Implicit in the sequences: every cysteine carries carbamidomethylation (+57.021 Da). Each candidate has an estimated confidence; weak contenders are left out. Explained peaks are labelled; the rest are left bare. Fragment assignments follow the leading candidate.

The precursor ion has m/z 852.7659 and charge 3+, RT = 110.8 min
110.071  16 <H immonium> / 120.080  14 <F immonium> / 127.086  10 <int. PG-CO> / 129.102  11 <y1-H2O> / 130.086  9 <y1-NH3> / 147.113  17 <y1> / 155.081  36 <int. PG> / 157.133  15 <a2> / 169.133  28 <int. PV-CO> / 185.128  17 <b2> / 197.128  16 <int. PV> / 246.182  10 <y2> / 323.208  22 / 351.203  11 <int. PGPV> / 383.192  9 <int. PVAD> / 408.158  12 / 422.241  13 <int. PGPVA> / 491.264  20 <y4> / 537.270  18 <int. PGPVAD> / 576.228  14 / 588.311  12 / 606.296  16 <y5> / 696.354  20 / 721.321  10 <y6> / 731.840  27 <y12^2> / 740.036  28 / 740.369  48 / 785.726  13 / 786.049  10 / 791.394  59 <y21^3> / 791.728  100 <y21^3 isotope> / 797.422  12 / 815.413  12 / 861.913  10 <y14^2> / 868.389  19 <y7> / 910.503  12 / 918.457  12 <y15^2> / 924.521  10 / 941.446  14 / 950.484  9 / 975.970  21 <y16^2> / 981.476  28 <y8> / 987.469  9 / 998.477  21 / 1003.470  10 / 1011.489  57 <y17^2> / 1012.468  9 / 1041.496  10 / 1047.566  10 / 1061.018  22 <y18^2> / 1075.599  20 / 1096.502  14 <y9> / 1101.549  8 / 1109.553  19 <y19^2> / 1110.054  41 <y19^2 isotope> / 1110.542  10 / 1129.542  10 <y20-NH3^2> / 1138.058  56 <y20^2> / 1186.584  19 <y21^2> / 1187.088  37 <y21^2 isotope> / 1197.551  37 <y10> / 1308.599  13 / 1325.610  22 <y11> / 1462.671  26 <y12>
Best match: IAPGPVADLFLHQTDLFDDNMVK
Match confidence: 0.99
Modified residues: none
Formula: C116H178N28O35S
Theoretical neutral mass: 2555.2730 Da
Mass error: +1.1 ppm
Cleavages seen: 19 of 22
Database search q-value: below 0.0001
Source protein: Transcription factor/nuclear export subunit 2 (TGME49_270930, S8F4P7)
Organism: Toxoplasma gondii
Order taken from the database: I1-A2, F10-L11, N20-M21

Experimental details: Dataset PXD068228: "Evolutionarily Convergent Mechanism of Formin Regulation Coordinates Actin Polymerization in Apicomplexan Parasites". The biological material was derived from Toxoplasma gondii ME49. Sample conditions: strain: ME49; extract: in-gel tryptic digest. The digestion used trypsin. Note that the instrument was Orbitrap Eclipse.